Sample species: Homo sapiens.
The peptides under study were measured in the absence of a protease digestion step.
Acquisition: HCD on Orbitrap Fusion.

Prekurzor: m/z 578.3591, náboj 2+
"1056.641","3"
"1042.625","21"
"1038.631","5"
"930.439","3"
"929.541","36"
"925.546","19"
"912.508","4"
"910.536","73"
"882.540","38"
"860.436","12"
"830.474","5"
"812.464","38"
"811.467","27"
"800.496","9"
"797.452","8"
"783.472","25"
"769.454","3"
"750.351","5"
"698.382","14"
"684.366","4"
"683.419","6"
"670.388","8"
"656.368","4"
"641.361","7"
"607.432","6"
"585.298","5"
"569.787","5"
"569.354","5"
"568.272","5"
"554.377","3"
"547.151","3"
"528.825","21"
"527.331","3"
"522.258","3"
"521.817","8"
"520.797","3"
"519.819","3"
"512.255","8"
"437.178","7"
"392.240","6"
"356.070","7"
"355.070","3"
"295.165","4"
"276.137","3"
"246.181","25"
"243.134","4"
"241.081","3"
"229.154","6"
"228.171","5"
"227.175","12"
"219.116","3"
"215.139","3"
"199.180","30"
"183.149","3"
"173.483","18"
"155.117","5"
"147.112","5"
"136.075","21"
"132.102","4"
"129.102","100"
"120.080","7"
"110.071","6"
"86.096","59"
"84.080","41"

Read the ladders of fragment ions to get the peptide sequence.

The 2+ precursor ion, m/z 578.3591, has neutral mass 1154.704 Da.

Take water plus a proton (19.018) as the start and read the y series from the C-terminus:
y2 246.181: +227.163 = maybe K + V; order not shown
y? 800.496: +554.315 = a gap, left open
y? 929.541: +129.045 = E
y? 1042.625: +113.084 = L/I
Step from the last y ion to MH+: 113.09 = L/I

b ions read from the N-terminal end; the starting point is a proton (1.007):
b2 227.175: +226.168 = tentatively L/I + L/I
b? 641.361: +414.186 = a gap, left open
b? 698.382: +57.021 = G
b? 811.467: +113.085 = L/I
b? 910.536: +99.069 = V
b? 1038.631: +128.095 = K
From the last b ion to the whole peptide (MH+, less water): 99.07 = V

From b 641.361, y 800.496 and the neutral mass: 285.14 = maybe E + R, or V + W; order not shown

That gives LLE<285.14>GLVKV; these steps do not settle the rest. Each L may be isoleucine.

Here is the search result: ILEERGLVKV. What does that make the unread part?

285.14 Da is ER, whose residues add up to 285.144.
The whole peptide comes to 1154.702 Da, against 1154.704 measured.

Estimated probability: 99%
Labelled peaks:
246.181 y_2 +KV
800.496 y_7
929.541 y_8 +E
1042.625 y_9 +L
521.817 y_9++
227.175 b_2 +IL
641.361 b_5 +EER
698.382 b_6 +G
811.467 b_7 +L
910.536 b_8 +V
1038.631 b_9 +K
519.819 b_9++
228.171 y_2-H2O
229.154 y_2-NH3
783.472 y_7-NH3
392.240 y_7-NH3++
912.508 y_8-NH3
199.180 a_2
670.388 a_6
882.540 a_8
569.354 parent-H2O++
215.139 int LE-CO
243.134 int LE
84.080 imm(K-NH3)
86.096 imm(L/I)